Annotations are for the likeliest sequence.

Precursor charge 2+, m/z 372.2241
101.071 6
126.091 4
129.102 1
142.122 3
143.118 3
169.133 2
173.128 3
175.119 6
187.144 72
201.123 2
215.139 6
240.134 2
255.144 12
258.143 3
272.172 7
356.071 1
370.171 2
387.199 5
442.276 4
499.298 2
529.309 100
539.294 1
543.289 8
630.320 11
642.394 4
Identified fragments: 173.128 internal-IS-CO, 175.119 y1, 187.144 a2, 201.123 internal-IS, 215.139 b2, 240.134 internal-ISG-H2O, 255.144 y2-NH3, 258.143 internal-ISG, 272.172 y2, 442.276 y4, 529.309 y5, 642.394 y6
First choice: TISGIPR, probability 95%
Modifications: none
Mass error: -0.1 ppm
Intensity explained: 82%
Source protein: Nhs protein (Nhs, B7ZWM3)
Taxon: Mus musculus
Measured neutral mass: 742.434 Da
Order not fixed by the main ion series: G4-I5

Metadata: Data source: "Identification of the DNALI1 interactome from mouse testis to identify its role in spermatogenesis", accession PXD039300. Sample: Mus musculus. Anti-DNALI1 immunoprecipitation from mouse testis was analysed by LC-MS/MS to identify DNALI1-interacting proteins during spermatogenesis. Testis from Dnali1 knockout mice served as the negative control for the wild-type pull-down. Conditions of this sample: material: testis; genotype: wild type; treatment: anti-DNALI1 immunoprecipitation; extract: anti-DNALI1 immunoprecipitate; method: Orbitrap Fusion HCD DDA. Proteins were digested with trypsin. Fragment m/z values are singly charged equivalents where a charge could be assigned, and as recorded otherwise.